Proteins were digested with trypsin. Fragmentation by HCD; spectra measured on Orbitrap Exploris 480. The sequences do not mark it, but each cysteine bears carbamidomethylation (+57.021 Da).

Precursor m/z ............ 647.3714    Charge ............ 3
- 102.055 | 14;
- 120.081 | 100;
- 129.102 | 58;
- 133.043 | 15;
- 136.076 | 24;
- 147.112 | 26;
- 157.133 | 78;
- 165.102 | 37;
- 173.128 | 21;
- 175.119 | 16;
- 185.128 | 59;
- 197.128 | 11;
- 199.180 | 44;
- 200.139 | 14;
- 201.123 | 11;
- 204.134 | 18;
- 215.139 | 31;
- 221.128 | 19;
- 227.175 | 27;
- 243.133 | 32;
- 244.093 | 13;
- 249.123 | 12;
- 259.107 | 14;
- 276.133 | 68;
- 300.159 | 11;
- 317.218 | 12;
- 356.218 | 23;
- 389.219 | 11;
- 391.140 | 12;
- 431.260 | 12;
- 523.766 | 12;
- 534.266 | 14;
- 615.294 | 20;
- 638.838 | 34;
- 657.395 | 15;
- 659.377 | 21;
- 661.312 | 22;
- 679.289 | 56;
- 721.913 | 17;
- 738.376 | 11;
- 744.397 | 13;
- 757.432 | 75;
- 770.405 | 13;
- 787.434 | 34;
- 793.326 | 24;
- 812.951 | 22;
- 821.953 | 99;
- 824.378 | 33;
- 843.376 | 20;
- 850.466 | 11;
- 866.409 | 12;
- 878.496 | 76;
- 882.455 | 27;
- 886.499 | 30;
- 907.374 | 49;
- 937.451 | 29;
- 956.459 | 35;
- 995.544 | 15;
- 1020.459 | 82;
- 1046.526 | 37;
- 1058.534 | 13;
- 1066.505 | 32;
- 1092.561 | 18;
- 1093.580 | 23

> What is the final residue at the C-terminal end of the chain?
Lysine, written K.

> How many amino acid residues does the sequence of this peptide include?
Residues: 17.

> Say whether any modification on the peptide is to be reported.
Negative.

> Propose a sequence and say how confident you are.
ALIEAELEQQKKEIIGK (99%)

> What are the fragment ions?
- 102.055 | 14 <immonium E>;
- 120.081 | 100 <?>;
- 129.102 | 58 <y1-H2O>;
- 133.043 | 15 <?>;
- 136.076 | 24 <?>;
- 147.112 | 26 <y1>;
- 157.133 | 78 <a2>;
- 165.102 | 37 <?>;
- 173.128 | 21 <?>;
- 175.119 | 16 <?>;
- 185.128 | 59 <b2>;
- 197.128 | 11 <?>;
- 199.180 | 44 <?>;
- 200.139 | 14 <?>;
- 201.123 | 11 <?>;
- 204.134 | 18 <y2>;
- 215.139 | 31 <?>;
- 221.128 | 19 <?>;
- 227.175 | 27 <?>;
- 243.133 | 32 <?>;
- 244.093 | 13 <?>;
- 249.123 | 12 <?>;
- 259.107 | 14 <?>;
- 276.133 | 68 <?>;
- 300.159 | 11 <?>;
- 317.218 | 12 <y3>;
- 356.218 | 23 <internal LIE>;
- 389.219 | 11 <?>;
- 391.140 | 12 <?>;
- 431.260 | 12 <?>;
- 523.766 | 12 <?>;
- 534.266 | 14 <?>;
- 615.294 | 20 <?>;
- 638.838 | 34 <?>;
- 657.395 | 15 <y11++>;
- 659.377 | 21 <?>;
- 661.312 | 22 <?>;
- 679.289 | 56 <?>;
- 721.913 | 17 <y12++>;
- 738.376 | 11 <?>;
- 744.397 | 13 <?>;
- 757.432 | 75 <y13++>;
- 770.405 | 13 <?>;
- 787.434 | 34 <?>;
- 793.326 | 24 <?>;
- 812.951 | 22 <y14-H2O++>;
- 821.953 | 99 <y14++>;
- 824.378 | 33 <?>;
- 843.376 | 20 <?>;
- 850.466 | 11 <?>;
- 866.409 | 12 <?>;
- 878.496 | 76 <y15++>;
- 882.455 | 27 <?>;
- 886.499 | 30 <?>;
- 907.374 | 49 <?>;
- 937.451 | 29 <?>;
- 956.459 | 35 <?>;
- 995.544 | 15 <?>;
- 1020.459 | 82 <?>;
- 1046.526 | 37 <?>;
- 1058.534 | 13 <?>;
- 1066.505 | 32 <?>;
- 1092.561 | 18 <?>;
- 1093.580 | 23 <?>
Likely co-fragmented peptide: FQLNNPMM(ox)ER, 2+, precursor 648.29. Ions: 175.12 (y1), 276.13 (b2), 389.22 (b3), 679.29 (y5), 907.37 (y7), 1020.46 (y8)